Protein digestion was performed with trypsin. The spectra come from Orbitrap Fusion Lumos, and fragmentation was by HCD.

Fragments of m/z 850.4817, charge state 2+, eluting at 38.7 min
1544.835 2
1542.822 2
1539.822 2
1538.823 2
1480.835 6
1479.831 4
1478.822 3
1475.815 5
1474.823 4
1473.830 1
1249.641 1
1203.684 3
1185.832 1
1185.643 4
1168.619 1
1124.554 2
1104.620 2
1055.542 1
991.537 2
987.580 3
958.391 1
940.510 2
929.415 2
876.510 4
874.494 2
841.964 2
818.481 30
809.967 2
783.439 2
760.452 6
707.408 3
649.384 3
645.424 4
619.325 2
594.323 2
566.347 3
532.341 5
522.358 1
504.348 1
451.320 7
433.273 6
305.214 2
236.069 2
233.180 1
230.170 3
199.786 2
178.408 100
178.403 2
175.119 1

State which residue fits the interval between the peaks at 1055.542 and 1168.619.
A difference of 113.077 is observed; it matches leucine or isoleucine (L/I), residue mass 113.084.

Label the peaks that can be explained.
451.320,y1
566.347,y2
940.510,y5
1055.542,y6
1168.619,y7
433.273,b1
532.341,b2
645.424,b3
760.452,b4
874.494,b5
987.580,b6
1249.641,b8
649.384,y3-CH4SO
876.510,y5-CH4SO
991.537,y6-CH4SO
1104.620,y7-CH4SO
1203.684,y8-CH4SO
1185.643,b8-CH4SO
504.348,a2
818.481,p-CH4SO^2+
841.964,p-NH3^2+
305.214,whole tag

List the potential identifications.
[+304.2071]-QVLDNLM[+15.9949]DK[+304.2071]
ID confidence: secure